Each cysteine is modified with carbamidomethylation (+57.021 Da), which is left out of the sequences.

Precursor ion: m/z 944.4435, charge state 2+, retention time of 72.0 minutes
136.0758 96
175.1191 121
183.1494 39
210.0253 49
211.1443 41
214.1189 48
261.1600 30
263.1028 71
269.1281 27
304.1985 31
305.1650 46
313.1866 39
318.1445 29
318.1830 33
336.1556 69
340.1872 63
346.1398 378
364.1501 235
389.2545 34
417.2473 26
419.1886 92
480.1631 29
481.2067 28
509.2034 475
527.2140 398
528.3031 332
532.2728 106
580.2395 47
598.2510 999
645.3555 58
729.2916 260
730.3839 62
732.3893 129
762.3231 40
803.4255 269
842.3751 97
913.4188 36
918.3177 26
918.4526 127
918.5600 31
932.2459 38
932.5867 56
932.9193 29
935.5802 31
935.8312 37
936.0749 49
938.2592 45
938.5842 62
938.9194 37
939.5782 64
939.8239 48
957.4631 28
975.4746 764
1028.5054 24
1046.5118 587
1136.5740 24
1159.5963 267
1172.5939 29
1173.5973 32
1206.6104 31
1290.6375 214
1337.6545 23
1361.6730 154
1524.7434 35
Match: [Formyl]-YATYAMLAGDASILDER, very likely
Mods: formylation on the N-terminus | Formula: C82H126N20O29S | Mass error: +0.2 ppm | Cleavages seen: 14 of 16 | Protein match: Allophycocyanin beta chain (apcB, Q01952) | Protein positions: 91-107 | Neutral mass: 1886.872 Da | Order taken from the database: Y1-A2, D15-E16
Peak annotations: immonium Y = 136.0758, y1 = 175.1191, b2 = 263.1028, a3 = 336.1556, b3-H2O = 346.1398, b3 = 364.1501, y3 = 419.1886, b4-H2O = 509.2034, b4 = 527.2140, y4 = 532.2728, b5-H2O = 580.2395, b5 = 598.2510, y5 = 645.3555, b6 = 729.2916, y6 = 732.3893, y7 = 803.4255, b7 = 842.3751, b8 = 913.4188, y8 = 918.4526, y9-H2O = 957.4631, y9 = 975.4746, y10-H2O = 1028.5054, y10 = 1046.5118, y11 = 1159.5963, y12 = 1290.6375, y13 = 1361.6730, y14 = 1524.7434

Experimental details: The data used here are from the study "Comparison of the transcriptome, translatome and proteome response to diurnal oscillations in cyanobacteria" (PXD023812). This one is from Synechocystis sp. PCC 6803 substr. GT-I. The sample: strain: PCC 6803 substrain GT-I; material: cells; medium: BG-11; setting: turbidostat photobioreactor, artificial day-night light regime, 7% CO2. The digestion used trypsin. Acquisition: HCD on Q Exactive HF.